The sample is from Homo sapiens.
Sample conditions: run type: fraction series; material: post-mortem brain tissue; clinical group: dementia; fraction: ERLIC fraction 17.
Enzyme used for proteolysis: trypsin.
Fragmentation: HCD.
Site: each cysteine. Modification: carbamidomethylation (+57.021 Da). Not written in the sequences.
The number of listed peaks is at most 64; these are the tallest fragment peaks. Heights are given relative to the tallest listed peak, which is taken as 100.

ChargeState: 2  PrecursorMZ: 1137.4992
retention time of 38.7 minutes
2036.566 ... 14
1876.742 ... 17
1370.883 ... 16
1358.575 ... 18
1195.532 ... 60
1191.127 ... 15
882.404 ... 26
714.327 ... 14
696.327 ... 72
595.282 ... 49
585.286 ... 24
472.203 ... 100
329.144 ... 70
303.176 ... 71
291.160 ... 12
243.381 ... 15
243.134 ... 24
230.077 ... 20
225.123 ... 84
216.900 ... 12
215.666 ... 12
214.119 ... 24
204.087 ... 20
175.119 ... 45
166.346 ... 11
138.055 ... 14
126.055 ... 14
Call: (+42.01)-TVNDLEDSYGQQWTYEQR (confidence 0.99)
Calculated mass: 2272.9873 Da
Intensity explained: 72%
Bonds covered: 9 of 17
Protein match: Sodium/potassium-transporting ATPase subunit alpha-3 (ATP1A3, P13637)
Precursor neutral mass: 2272.984 Da
Order not fixed by the main ion series: T1-V2, N3-D4, D7-Q12, Y15-E16
Labelled peaks: 175.119: y1, 214.119: VN internal, 225.123: b2-H2O, 230.077: ND internal, 243.134: b2, 303.176: y2, 329.144: VND internal, 472.203: b4, 585.286: b5, 595.282: y4, 696.327: y5, 714.327: b6, 882.404: y6